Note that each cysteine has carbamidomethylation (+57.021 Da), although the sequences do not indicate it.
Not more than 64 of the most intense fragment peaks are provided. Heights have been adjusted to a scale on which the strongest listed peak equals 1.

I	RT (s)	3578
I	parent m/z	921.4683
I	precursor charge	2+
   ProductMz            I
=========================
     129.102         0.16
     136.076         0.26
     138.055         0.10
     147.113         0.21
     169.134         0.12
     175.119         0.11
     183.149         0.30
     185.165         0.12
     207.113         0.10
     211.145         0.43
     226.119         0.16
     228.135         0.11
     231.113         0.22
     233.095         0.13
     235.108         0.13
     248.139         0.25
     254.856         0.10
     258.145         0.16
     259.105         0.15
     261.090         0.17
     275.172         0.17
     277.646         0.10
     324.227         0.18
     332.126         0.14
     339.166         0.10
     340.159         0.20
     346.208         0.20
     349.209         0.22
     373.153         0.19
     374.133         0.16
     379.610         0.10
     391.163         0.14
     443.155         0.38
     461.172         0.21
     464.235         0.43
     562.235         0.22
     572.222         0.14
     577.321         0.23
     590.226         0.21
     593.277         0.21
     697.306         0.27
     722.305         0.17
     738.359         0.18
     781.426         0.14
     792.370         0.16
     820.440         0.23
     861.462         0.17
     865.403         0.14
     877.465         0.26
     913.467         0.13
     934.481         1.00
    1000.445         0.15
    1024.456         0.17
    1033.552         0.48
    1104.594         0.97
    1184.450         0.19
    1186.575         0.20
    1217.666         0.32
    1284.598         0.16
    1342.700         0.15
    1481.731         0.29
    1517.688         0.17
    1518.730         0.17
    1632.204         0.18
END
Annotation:
y1	147.113
y3	349.209
y4	464.235
y5	577.321
y8	820.440
y9	877.465
y10	934.481
y11	1033.552
y12	1104.594
y13	1217.666
b3	391.163
y1-H2O	129.102
b2-NH3	259.105
b3-H2O	373.153
b3-NH3	374.133
b4-NH3	461.172
b7-NH3	792.370
a2	248.139
internal SF-CO	207.113
internal AVG	228.135
internal SF	235.108
Proposed peptide: QFDSFIAVGGGSVIDTTK
Posterior probability: 99%
Other candidates: none
Mods: none | Calculated mass: 1840.9207 Da | Precursor mass error: +0.7 ppm | Bonds covered: 11 of 17 | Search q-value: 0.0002 | Observed mass: 1840.922 Da | Residues whose order the peaks leave open: Q1-D3, S4-F5, G11-V13

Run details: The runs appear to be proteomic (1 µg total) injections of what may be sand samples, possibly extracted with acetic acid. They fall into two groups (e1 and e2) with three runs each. Proteins were subjected to digestion with trypsin. Fragmentation | HCD.